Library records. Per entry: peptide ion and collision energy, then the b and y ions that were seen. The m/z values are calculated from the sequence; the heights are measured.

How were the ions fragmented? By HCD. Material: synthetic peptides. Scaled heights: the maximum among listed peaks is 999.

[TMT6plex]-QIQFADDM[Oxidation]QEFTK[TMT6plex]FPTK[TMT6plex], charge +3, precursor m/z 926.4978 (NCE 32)
574.376	999 y3
358.229	685 b1
721.445	450 y4
471.313	411 b2
599.371	353 b3
663.913	313 y7 2+
1047.531	313 b7
376.276	274 y1
932.504	274 b6
539.855	255 y5 2+
746.440	196 b4
865.981	196 y10 2+
590.379	137 y6 2+
817.477	137 b5
923.495	118 y11 2+
728.434	98 y8 2+
1102.559	98 b14 2+
792.464	78 y9 2+
1029.024	78 b13 2+
477.323	59 y2
1016.527	59 y13 2+
1078.703	59 y5
1090.061	59 y14 2+
1210.632	59 y16 2+
981.008	39 y12 2+
1154.090	39 y15 2+
1326.819	39 y7
120.081	20 Imm-F

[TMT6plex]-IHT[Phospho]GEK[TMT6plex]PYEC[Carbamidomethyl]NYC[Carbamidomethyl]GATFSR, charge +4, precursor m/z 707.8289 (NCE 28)
638.326	999 y6
798.356	669 y7
602.828	549 b6 2+
623.299	320 b11 3+
510.267	250 y4
677.653	190 b12 3+
531.941	180 b9 3+
581.304	180 y5
934.444	170 b11 2+
797.408	150 b9 2+
961.420	150 y8
480.313	130 b2
585.284	120 b10 3+
409.219	110 y3
424.199	110 b5 2+
399.682	100 y7 2+
175.119	90 y1
732.886	90 b8 2+
343.254	80 b1
402.221	80 b6 3+
262.151	70 y2
1015.976	60 b12 2+
488.927	50 b8 3+
481.213	40 y8 2+
877.423	40 b10 2+
1075.463	40 y9
812.830	30 y13 2+
847.391	30 b5
240.660	20 b2 2+
255.637	20 y4 2+
331.167	20 b3 2+
359.678	20 b4 2+

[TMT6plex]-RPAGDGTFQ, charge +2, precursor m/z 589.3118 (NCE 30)
363.708	999 b5 2+
516.277	440 b8 2+
147.076	310 y1
442.743	180 b7 2+
294.145	170 y2
1031.547	160 b8
884.479	140 b7
386.271	100 b1
726.410	80 b5
792.352	80 y8
452.214	30 y4
783.431	30 b6
392.219	20 b6 2+

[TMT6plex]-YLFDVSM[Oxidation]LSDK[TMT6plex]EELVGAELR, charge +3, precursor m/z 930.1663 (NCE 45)
768.413	999 b4
393.234	929 b1
288.203	609 y2
175.119	519 y1
506.318	509 b2
757.457	220 y7
653.386	190 b3
886.499	190 y8
686.904	180 y10 2+
545.304	170 y5
867.481	170 b5
954.513	150 b6
644.373	110 y6
1015.542	90 y9
844.475	50 y13 2+
1101.549	50 b7
1372.800	50 y10
488.283	40 y4
744.417	40 y11 2+
417.246	30 y3
1186.627	30 b17 2+
787.933	20 y12 2+
1574.859	20 y12
1487.827	10 y11

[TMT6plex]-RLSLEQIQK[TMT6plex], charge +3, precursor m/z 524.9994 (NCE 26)
504.334	999 y2
478.790	899 b6 2+
414.761	659 b5 2+
535.332	629 b7 2+
376.276	420 y1
617.418	360 y3
599.361	270 b8 2+
745.477	240 y4
956.573	140 b6
828.514	100 b5
252.671	80 y2 2+
309.213	80 y3 2+
293.697	50 b3 2+
350.239	40 b4 2+
1069.657	40 b7
193.639	30 b1 2+
373.242	30 y4 2+
699.471	30 b4
874.520	30 y5
250.181	20 b2 2+
386.271	20 b1
1074.636	20 y7
437.763	10 y5 2+

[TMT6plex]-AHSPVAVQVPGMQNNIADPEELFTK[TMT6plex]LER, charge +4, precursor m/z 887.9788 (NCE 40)
396.732	999 b6 2+
745.924	679 y10 2+
361.213	659 b5 2+
525.298	509 b3
1490.842	380 y10
792.457	350 b6
891.525	230 b7
438.266	220 b2
446.266	190 b7 2+
721.419	180 b5
1019.584	160 b8
175.119	120 y1
311.679	120 b4 2+
510.295	120 b8 2+
263.153	90 b3 2+
301.207	90 b1
838.956	80 y12 2+
632.877	60 y8 2+
1022.620	60 y6
1118.652	60 b9
1135.704	60 y7
568.355	50 y7 2+
1676.906	50 y12
803.438	40 y11 2+
875.551	40 y5
1216.128	40 y19 2+
1264.746	40 y8
417.246	30 y3
622.351	30 b4
774.503	30 y4
895.498	30 y13 2+
952.520	30 y14 2+
1605.869	30 y11
219.637	20 b2 2+
304.162	20 y2
511.813	20 y6 2+
559.830	20 b9 2+
1009.541	20 y15 2+
1207.602	20 b21 2+
1393.789	20 y9
697.398	10 y9 2+
811.088	10 y19 3+
1167.602	10 y18 2+

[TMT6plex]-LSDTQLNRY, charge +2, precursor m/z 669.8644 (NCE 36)
794.416	999 y6
545.313	855 b3
774.419	698 b5
996.474	518 y8
646.361	277 b4
887.504	277 b6
343.254	217 b1
579.327	217 b8 2+
1001.547	205 b7
430.286	132 b2
909.442	120 y7
565.309	96 y4
182.081	60 y1
338.182	60 y2
693.368	60 y5
452.225	48 y3

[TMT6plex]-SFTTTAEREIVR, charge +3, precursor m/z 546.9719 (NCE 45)
175.119	999 y1
464.271	310 b2
317.202	300 b1
565.318	250 b3
387.271	210 y3
516.314	190 y4
767.414	150 b5
666.366	140 b4
274.187	130 y2
562.301	130 b8 2+
588.323	110 y10 2+
336.711	100 y5 2+
626.822	70 b9 2+
683.364	70 b10 2+

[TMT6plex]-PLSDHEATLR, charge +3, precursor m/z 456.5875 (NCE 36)
642.366	999 b4
589.330	480 y5
460.288	410 y4
175.119	270 y1
390.216	120 b5 2+
440.307	120 b2
527.339	100 b3
726.389	100 y6
454.737	80 b6 2+
389.251	70 y3
928.448	70 y8
363.698	60 y6 2+
1041.532	40 y9
288.203	30 y2
490.256	30 b7 2+
779.425	30 b5
841.416	30 y7
327.223	20 b1

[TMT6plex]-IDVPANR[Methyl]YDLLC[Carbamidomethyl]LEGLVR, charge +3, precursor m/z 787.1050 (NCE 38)
458.281	999 b2
644.348	859 b9 2+
951.517	849 y16 2+
175.119	659 y1
444.293	629 y4
987.022	549 b15 2+
557.350	490 b3
1072.618	470 y9
757.432	420 b11 2+
958.511	370 b14 2+
959.534	350 y8
846.450	340 y7
1009.030	340 y17 2+
343.254	300 b1
837.448	300 b12 2+
901.983	290 y15 2+
893.990	260 b13 2+
1350.709	220 y11
1043.564	210 b16 2+
1187.645	210 y10
1093.098	190 b17 2+
700.890	180 b10 2+
686.420	150 y6
505.303	130 b7 2+
839.482	130 b6
725.440	120 b5
573.336	90 y5
274.187	70 y2

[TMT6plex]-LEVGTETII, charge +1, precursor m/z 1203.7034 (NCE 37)
472.297	999 b2
343.254	330 b1
571.365	260 b3
858.477	260 b6
628.387	230 b4
959.525	180 b7
729.434	170 b5
1072.609	30 b8

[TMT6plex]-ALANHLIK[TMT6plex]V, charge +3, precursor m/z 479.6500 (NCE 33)
368.719	999 b5 2+
599.371	969 b4
588.428	929 y3
475.344	559 y2
701.512	330 y4
425.261	260 b6 2+
485.328	140 b3
736.430	140 b5
419.789	70 y5 2+
414.291	50 b2
481.803	50 b7 2+
301.207	20 b1

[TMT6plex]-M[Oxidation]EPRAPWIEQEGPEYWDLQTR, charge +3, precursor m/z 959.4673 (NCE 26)
517.309	999 y4
506.248	460 b2
806.903	365 b11 2+
678.353	301 b9 2+
835.414	190 b12 2+
175.119	174 y1
1186.077	174 y19 2+
1264.596	174 y10
948.462	143 b14 2+
742.382	127 b10 2+
818.416	127 y6
981.479	127 y7
1180.546	127 b17 2+
604.291	95 y9 2+
632.336	95 y5
415.723	79 b5 2+
613.831	79 b8 2+
1207.574	79 y9
276.167	63 y2
380.205	63 b4 2+
377.206	48 b1
404.225	48 y3
632.801	48 y10 2+
1029.993	48 b15 2+
557.289	32 b7 2+